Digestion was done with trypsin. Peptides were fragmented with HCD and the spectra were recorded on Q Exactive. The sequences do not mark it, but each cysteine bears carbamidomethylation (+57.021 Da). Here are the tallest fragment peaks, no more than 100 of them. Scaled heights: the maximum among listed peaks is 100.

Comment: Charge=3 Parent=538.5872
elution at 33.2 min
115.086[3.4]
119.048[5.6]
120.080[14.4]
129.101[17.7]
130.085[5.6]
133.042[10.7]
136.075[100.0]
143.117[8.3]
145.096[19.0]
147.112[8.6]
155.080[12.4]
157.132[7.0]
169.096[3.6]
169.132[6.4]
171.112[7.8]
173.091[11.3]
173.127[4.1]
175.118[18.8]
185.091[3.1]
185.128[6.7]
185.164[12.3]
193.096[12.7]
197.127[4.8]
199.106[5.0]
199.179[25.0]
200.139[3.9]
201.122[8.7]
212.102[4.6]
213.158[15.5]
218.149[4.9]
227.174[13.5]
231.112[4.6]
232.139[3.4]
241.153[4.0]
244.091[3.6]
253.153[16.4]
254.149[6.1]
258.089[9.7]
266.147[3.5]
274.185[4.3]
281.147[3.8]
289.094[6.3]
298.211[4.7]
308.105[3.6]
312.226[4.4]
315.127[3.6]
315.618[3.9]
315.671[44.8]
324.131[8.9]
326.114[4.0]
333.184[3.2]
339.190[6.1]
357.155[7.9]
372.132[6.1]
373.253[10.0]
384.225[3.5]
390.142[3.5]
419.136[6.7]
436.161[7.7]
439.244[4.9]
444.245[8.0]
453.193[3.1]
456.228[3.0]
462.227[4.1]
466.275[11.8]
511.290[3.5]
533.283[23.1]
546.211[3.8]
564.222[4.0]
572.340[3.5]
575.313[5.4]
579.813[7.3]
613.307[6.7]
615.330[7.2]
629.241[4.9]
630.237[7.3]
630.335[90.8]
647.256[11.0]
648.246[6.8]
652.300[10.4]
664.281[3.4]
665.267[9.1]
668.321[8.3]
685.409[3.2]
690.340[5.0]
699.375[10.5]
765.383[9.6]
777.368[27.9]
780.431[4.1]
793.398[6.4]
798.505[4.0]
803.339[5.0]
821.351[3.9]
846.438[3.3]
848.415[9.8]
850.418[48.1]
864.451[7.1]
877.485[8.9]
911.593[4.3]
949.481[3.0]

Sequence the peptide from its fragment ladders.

Given a precursor m/z of 538.5872 and a charge of 3+, the neutral mass equals 1612.740 Da.

Start at 19.018 (water plus a proton) and follow the y series from the C-terminus:
y1 175.118: +156.100 = R
y2 274.185: +99.067 = V
y3 373.253: +99.068 = V
y4 533.283: +160.030 = C(+57.02)
y5 630.335: +97.052 = P
y6 793.398: +163.063 = Y
y7 850.418: +57.020 = G
y8 949.481: +99.063 = V
Delta mass, final y ion to intact peptide (MH+): 664.27 = a stretch that the mass alone does not identify

Series: b; read from: N-terminus; start: a proton (1.007):
b ion 436.161: +435.154 = a stretch that the mass alone does not identify
b ion 564.222: +128.061 = Q
b ion 665.267: +101.045 = T
b ion 821.351: +156.084 = a gap that fits R, or G + V (order open)

From these steps alone: [435.154]QTVGYPCVVR.

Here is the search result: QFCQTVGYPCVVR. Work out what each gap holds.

QFC[+57.0215] accounts for the 435.154 gap (calc. 435.158).
Its calculated mass is 1612.749 Da, and the precursor gives 1612.740.

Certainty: confident
Assigned peaks:
| m/z | ion |
|---|---|
| 175.118 | y1 |
| 274.185 | y2 |
| 373.253 | y3 |
| 533.283 | y4 |
| 630.335 | y5 |
| 315.671 | y5^2+ |
| 793.398 | y6 |
| 850.418 | y7 |
| 949.481 | y8 |
| 436.161 | b3 |
| 564.222 | b4 |
| 665.267 | b5 |
| 821.351 | b7 |
| 613.307 | y5-NH3 |
| 419.136 | b3-NH3 |
| 546.211 | b4-H2O |
| 647.256 | b5-H2O |
| 648.246 | b5-NH3 |
| 803.339 | b7-H2O |
| 173.127 | int. TV-CO |
| 201.122 | int. TV |
| 258.089 | int. PC |
| 289.094 | int. CQ |
| 308.105 | int. FC |
| 357.155 | int. PCV |
| 372.132 | int. CQT-H2O |
| 390.142 | int. CQT |
| 120.080 | imm F |
| 133.042 | imm C(cam) |
| 136.075 | imm Y |